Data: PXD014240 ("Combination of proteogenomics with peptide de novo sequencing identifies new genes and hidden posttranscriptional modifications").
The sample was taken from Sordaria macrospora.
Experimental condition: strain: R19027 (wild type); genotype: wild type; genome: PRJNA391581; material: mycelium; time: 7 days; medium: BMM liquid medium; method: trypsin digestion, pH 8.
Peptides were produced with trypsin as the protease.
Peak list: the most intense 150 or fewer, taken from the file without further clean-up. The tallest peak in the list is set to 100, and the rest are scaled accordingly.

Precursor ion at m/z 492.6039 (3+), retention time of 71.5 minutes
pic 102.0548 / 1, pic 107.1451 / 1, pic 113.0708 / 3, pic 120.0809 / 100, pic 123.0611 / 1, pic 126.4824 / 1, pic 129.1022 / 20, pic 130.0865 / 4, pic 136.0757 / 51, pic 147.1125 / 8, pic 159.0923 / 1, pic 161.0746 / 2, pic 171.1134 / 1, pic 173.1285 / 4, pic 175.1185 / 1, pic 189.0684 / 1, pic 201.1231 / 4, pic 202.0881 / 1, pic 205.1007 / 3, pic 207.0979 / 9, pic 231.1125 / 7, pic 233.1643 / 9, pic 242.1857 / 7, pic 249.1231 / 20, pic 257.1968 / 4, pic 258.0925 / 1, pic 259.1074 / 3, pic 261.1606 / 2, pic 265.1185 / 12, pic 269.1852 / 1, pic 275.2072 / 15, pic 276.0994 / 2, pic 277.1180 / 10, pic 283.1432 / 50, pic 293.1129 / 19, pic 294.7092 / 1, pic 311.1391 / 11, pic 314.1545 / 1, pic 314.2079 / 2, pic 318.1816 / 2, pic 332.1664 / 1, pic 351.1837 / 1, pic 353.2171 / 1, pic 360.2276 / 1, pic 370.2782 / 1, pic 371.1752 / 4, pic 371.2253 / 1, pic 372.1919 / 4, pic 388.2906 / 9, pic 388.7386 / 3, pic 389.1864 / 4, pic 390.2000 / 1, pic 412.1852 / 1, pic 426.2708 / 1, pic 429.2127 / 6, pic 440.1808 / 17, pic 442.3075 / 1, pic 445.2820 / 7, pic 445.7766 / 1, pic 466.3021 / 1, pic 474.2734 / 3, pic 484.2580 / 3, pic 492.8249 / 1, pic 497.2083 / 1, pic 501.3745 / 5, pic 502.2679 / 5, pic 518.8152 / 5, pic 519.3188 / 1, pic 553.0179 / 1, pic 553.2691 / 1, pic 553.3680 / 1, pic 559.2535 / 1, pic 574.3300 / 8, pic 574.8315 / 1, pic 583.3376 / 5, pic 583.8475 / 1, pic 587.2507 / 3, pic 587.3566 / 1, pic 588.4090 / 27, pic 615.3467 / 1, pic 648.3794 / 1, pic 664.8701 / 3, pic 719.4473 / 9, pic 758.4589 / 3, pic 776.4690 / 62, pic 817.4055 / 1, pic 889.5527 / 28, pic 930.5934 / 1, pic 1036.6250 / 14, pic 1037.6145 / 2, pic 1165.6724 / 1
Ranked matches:
* FYEFLGMSLLKK [99%]
Calculated monoisotopic mass: 1474.7894 Da
Mass error: +0.3 ppm
Intensity explained: 90%
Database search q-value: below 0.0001
Measured neutral mass: 1474.790 Da
Residues whose order the peaks leave open: none
Marked peaks: 102.0548 = E immonium | 120.0809 = F immonium | 129.1022 = y1-H2O | 130.0865 = y1-NH3 | 136.0757 = Y immonium | 147.1125 = y1 | 161.0746 = internal GM-CO | 171.1134 = internal LG | 173.1285 = internal SL-CO | 189.0684 = internal GM | 201.1231 = internal SL | 233.1643 = internal FL-CO | 242.1857 = internal LK | 249.1231 = internal EF-CO | 257.1968 = y2-H2O | 258.0925 = internal GMS-H2O | 259.1074 = internal EF-H2O | 261.1606 = internal FL | 265.1185 = internal YE-CO | 275.2072 = y2 | 276.0994 = internal GMS | 277.1180 = internal EF | 283.1432 = a2 | 293.1129 = internal YE | 294.7092 = y5++ | 311.1391 = b2 | 314.1545 = internal MSL-H2O | 314.2079 = internal SLL | 318.1816 = internal FLG | 332.1664 = internal MSL | 360.2276 = y6++ | 370.2782 = y3-H2O | 372.1919 = internal EFL-H2O | 388.2906 = y3 | 388.7386 = y7++ | 389.1864 = internal LGMS | 390.2000 = internal EFL | 412.1852 = a3 | 440.1808 = b3 | 445.2820 = y8++ | 501.3745 = y4 | 518.8152 = y9++ | 519.3188 = y9++ M+1 | 553.2691 = internal YEFL | 559.2535 = a4 | 574.3300 = y10-H2O++ | 574.8315 = y10-H2O++ M+1 | 583.3376 = y10++ | 587.2507 = b4 | 588.4090 = y5 | 664.8701 = y11++ | 719.4473 = y6 | 758.4589 = y7-H2O | 776.4690 = y7 | 889.5527 = y8 | 1036.6250 = y9 | 1165.6724 = y10